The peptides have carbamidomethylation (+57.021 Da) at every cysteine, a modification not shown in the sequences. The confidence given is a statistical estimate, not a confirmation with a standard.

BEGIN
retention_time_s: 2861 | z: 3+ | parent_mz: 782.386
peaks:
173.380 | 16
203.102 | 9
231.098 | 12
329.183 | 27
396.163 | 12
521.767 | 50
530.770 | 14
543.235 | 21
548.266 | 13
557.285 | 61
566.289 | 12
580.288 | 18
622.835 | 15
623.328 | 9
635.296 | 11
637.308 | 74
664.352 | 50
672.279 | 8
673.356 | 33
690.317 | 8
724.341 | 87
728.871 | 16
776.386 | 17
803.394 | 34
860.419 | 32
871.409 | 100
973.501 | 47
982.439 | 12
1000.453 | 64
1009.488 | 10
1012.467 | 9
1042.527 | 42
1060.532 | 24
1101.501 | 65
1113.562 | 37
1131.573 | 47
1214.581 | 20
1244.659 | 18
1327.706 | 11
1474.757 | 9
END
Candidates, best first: {"APSGTEFLGLSALTEFSGGGHPAAA": "high, 98%"}
Modified residues: none; Formula: C104H157N27O35; Matched intensity: 69%; Bonds covered: 13 of 24; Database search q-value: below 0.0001; Neutral mass: 2344.136 Da
Identified fragments: 203.102 TE-28 internal; 231.098 TE internal; 329.183 y4; 580.288 y7; 637.308 y8; 690.317 b7; 724.341 y9; 776.386 p-18^3; 803.394 b8; 860.419 b9; 871.409 y10; 973.501 b10; 982.439 y11-18; 1000.453 y11; 1042.527 b11-18; 1060.532 b11; 1101.501 y12; 1113.562 b12-18; 1131.573 b12; 1214.581 y13; 1244.659 b13; 1327.706 b14-18; 1474.757 b15

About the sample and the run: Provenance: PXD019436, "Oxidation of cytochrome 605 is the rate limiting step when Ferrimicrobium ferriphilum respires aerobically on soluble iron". This one is from Ferrimicrobium acidiphilum DSM 19497. Sample conditions: strain: DSM 19497; material: cells. The proteins underwent trypsin digestion. Fragmentation by HCD; spectra measured on Orbitrap Fusion.